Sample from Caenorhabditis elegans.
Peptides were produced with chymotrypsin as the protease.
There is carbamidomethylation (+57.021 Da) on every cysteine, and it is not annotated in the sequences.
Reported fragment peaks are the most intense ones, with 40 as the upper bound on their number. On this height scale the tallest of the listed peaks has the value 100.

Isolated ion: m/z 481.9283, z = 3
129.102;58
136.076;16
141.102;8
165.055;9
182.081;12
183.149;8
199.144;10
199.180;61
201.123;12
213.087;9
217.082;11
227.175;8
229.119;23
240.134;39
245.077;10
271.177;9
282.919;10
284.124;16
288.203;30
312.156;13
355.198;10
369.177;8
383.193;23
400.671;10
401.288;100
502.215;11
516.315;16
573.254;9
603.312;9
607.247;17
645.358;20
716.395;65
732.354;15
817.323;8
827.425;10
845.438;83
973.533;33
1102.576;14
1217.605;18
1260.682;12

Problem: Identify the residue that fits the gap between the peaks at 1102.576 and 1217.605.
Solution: The step is 115.029; aspartate (D) has residue mass 115.027 and matches it.

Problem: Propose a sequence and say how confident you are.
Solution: LLDEKEAEDIRL
Probability: 99%
Other candidates: none close

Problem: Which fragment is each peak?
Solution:
288.203,y2
401.288,y3
516.315,y4
645.358,y5
716.395,y6
845.438,y7
973.533,y8
1102.576,y9
1217.605,y10
227.175,b2
271.177,y2-NH3
827.425,y7-H2O
199.180,a2
201.123,int LD-CO
217.082,int DE-CO
229.119,int LD
245.077,int DE
502.215,int DEKE

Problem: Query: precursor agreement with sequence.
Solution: Theoretical m/z 481.9278; mass error +1.0 ppm.

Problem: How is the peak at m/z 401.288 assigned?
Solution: The peak at m/z 401.288 is assigned to y3, which represents the last 3 residues (IRL), charge 1+.

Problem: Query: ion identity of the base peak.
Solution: For m/z 401.288, the assignment is y3: the last 3 residues (IRL), charge 1+.

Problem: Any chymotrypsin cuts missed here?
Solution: Missed cleavage count: 2; located after L1 and L2.